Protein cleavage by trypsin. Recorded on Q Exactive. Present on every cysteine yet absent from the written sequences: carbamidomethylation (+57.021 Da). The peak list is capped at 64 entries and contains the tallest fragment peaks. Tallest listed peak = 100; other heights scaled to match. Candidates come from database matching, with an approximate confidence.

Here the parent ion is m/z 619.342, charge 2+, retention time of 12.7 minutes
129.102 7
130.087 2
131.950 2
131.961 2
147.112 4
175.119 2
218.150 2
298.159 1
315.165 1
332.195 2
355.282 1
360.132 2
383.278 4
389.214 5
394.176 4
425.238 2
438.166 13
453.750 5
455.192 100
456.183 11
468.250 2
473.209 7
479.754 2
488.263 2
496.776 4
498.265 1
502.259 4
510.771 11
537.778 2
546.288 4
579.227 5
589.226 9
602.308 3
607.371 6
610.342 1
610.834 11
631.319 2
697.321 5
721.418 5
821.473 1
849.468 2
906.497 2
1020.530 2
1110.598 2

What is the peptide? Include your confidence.
RIISHNQGNAK
Assignment confidence: firm

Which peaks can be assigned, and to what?
129.102 y1-H2O, 130.087 y1-NH3, 147.112 y1, 218.150 y2, 315.165 y3-NH3, 332.195 y3, 355.282 a3, 383.278 b3, 389.214 y4, 425.238 b7^2+, 453.750 b8^2+, 502.259 b9-NH3^2+, 510.771 b9^2+, 537.778 b10-NH3^2+, 546.288 b10^2+, 607.371 b5, 610.342 prec-H2O^2+, 610.834 prec-NH3^2+, 631.319 y6, 721.418 b6, 821.473 a7, 849.468 b7, 906.497 b8, 1020.530 b9

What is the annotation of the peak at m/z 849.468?
m/z 849.468 corresponds to b7, i.e. the first 7 residues (RIISHNQ), charge 1+.

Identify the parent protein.
Splicing factor 3A subunit 1 (SHCRBa_261_O20_F_270, A0A059Q077, Saccharum hybrid), residues 86 to 96.

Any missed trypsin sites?
1 found, after R1.